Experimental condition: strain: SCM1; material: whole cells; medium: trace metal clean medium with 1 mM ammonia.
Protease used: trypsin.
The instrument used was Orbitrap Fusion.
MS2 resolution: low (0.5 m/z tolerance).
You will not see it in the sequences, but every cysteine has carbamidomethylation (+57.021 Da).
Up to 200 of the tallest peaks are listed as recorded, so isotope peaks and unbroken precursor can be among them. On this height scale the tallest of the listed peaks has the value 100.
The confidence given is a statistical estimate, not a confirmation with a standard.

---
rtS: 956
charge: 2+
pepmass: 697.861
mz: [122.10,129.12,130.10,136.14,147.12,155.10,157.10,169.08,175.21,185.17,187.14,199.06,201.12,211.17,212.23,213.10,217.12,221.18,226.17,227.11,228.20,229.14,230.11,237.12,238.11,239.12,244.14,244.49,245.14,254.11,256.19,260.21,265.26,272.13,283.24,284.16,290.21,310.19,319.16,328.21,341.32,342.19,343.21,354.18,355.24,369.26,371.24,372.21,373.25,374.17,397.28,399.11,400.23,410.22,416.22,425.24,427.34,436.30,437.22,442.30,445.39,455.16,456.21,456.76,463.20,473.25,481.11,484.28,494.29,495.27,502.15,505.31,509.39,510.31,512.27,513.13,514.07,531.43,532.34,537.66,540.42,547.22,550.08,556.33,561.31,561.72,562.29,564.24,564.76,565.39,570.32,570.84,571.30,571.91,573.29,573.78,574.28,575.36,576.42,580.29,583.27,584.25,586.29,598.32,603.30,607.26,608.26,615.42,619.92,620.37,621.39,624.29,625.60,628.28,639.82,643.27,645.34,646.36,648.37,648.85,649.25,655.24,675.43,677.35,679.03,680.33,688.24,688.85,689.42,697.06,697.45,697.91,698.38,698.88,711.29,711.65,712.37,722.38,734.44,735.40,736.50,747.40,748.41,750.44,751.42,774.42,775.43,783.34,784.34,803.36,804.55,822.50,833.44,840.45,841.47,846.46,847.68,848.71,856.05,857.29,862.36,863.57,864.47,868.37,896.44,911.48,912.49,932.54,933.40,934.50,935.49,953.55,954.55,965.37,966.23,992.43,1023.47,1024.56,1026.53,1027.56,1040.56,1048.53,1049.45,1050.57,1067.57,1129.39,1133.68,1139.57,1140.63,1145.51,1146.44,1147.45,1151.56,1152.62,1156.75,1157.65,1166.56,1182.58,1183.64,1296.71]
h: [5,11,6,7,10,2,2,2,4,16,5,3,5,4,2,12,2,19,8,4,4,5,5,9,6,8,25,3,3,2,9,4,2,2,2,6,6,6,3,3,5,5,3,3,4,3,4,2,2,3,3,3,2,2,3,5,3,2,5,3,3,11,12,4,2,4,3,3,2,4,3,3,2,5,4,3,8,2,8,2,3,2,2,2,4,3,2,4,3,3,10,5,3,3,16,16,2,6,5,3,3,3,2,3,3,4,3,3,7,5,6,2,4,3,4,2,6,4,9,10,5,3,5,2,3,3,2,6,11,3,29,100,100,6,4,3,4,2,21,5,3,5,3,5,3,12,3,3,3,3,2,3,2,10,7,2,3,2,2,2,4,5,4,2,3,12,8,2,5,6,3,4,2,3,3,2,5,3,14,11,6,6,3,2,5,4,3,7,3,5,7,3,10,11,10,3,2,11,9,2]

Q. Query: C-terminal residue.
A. Lysine, i.e. K.

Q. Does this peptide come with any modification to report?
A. No, none.

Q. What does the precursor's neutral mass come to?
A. 1393.707 Da, i.e. (m/z − 1.00728) × 2.

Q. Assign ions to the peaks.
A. y2 244.14 | y8 1026.53 | y7^2 456.21 | y7 911.48 | y6 774.42 | y8 isotope 1027.56 | a2 129.12 | b10 1151.56 | y1 147.12 | y9^2 570.32 | b3 256.19 | y11^2 648.37 | y7 isotope 912.49 | y4 532.34 | y2-18 226.17 | y9 1139.57 | y5 645.34 | b6 621.39 | precursor-18^2 688.85 | b7 750.44 | a4 341.32 | b8 863.57 | b9 1023.47 | y3-17 355.24 | y6 isotope 775.43 | b7 isotope 751.42 | b9 isotope 1024.56 | y3-18 354.18 | b6-18 603.30 | b5 484.28 | y9 isotope 1140.63 | b4 369.26 | b2 157.10 | y3 372.21

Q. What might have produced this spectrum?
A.
1. VGVLDHELCQPK - 0.99

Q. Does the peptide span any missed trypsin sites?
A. Count: 0.

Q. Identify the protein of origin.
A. ABC transporter related (Nmar_0295, A9A407), residues 5 to 16.

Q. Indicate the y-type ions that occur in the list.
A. y1, y2, y3, y4, y5, y6, y7, y8, y9 and y11.

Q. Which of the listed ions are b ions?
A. b2, b3, b4, b5, b6, b7, b8, b9 and b10.